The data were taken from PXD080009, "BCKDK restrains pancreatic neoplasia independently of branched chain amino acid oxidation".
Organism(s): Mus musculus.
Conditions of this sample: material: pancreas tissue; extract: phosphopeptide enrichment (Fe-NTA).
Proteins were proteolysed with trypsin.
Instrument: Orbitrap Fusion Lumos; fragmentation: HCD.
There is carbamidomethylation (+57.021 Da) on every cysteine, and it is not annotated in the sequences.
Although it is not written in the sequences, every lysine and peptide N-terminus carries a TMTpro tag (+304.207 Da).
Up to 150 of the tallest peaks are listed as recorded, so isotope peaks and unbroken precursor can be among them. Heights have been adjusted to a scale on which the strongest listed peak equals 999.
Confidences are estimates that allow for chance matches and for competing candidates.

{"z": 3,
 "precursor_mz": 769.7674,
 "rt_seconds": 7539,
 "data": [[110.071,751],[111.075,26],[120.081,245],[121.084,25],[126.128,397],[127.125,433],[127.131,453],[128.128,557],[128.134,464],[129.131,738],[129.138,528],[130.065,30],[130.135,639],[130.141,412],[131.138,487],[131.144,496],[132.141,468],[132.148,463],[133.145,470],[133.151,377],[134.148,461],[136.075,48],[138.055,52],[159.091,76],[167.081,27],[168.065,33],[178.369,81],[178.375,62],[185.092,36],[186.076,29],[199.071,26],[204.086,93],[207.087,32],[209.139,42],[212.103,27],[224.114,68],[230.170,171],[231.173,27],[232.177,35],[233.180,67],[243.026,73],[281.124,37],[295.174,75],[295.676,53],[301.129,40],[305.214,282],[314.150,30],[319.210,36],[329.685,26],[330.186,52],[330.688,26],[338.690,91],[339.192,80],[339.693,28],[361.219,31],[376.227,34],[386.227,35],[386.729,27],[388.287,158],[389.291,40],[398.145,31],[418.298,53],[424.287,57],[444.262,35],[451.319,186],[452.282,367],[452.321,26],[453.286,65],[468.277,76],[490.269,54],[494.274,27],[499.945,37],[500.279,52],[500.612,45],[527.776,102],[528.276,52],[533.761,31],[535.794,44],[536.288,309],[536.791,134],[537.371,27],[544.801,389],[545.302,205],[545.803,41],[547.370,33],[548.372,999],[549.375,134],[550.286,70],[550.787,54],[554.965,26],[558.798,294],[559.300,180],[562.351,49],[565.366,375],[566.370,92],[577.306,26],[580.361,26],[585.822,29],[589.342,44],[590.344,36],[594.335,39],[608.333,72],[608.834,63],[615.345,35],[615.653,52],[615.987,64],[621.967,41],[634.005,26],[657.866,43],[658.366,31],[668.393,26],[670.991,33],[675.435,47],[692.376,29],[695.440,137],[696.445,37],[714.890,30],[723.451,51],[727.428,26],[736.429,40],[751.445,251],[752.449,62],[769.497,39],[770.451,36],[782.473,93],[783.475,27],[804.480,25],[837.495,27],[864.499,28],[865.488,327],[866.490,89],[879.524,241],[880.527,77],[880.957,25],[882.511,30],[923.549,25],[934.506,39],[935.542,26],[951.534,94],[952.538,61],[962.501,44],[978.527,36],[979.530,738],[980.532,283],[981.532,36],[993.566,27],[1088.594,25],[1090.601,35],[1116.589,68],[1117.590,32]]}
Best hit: FLWNNHVVNPSFPK [0.99]
Modifications: only the fixed ones | Molecular formula: C98[13C]14H165N23[15N]4O25 | Theoretical neutral mass: 2306.2821 Da | Precursor mass error: -0.7 ppm | Backbone bonds with an ion: 13 of 13 | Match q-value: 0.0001 | Protein: Inactive pancreatic lipase-related protein 1 (Pnliprp1, Q5BKQ4) | Position in protein: 418-431 | Order not fixed by the main ion series: none
What each peak is: 548.372 [y2] | 110.071 [H immonium] | 129.131 [reporter ion] | 979.530 [b5] | 130.135 [reporter ion] | 128.128 [reporter ion] | 129.138 [reporter ion] | 131.144 [reporter ion] | 131.138 [reporter ion] | 133.145 [reporter ion] | 132.141 [reporter ion] | 128.134 [reporter ion] | 132.148 [reporter ion] | 134.148 [reporter ion] | 127.131 [reporter ion] | 127.125 [reporter ion] | 130.141 [reporter ion] | 126.128 [reporter ion] | 133.151 [reporter ion] | 565.366 [b2] | 452.282 [b1] | 865.488 [b4] | 558.798 [b6^2] | 980.532 [b5 iso1] | 305.214 [tag ion] | 751.445 [b3] | 120.081 [F immonium] | 879.524 [y5] | 451.319 [y1] | 559.300 [b6^2 iso1] | 695.440 [y3] | 549.375 [y2 iso1] | 951.534 [a5] | 782.473 [y4] | 566.370 [b2 iso1] | 866.490 [b4 iso1] | 880.527 [y5 iso1] | 159.091 [W immonium] | 608.333 [b7^2] | 550.286 [b6-17^2] | 1116.589 [b6] | 453.286 [b1 iso1] | 608.834 [b7^2 iso1] | 752.449 [b3 iso1] | 952.538 [a5 iso1] | 424.287 [a1] | 550.787 [b6-17^2 iso1] | 723.451 [a3] | 962.501 [b5-17] | 657.866 [b8^2] | 301.129 [int(WN)] | 696.445 [y3 iso1] | 185.092 [int(PS)] | 981.532 [b5 iso2] | 1117.590 [b6 iso1] | 658.366 [b8^2 iso1] | 714.890 [b9^2] | 537.371 [a2] | 783.475 [y4 iso1] | 837.495 [a4] | 212.103 [int(NP)] | 167.081 [int(PS-18)] | 993.566 [y6] | 111.075 [H immonium iso1] | 452.321 [y1 iso1] | 121.084 [F immonium iso1] | 1088.594 [a6]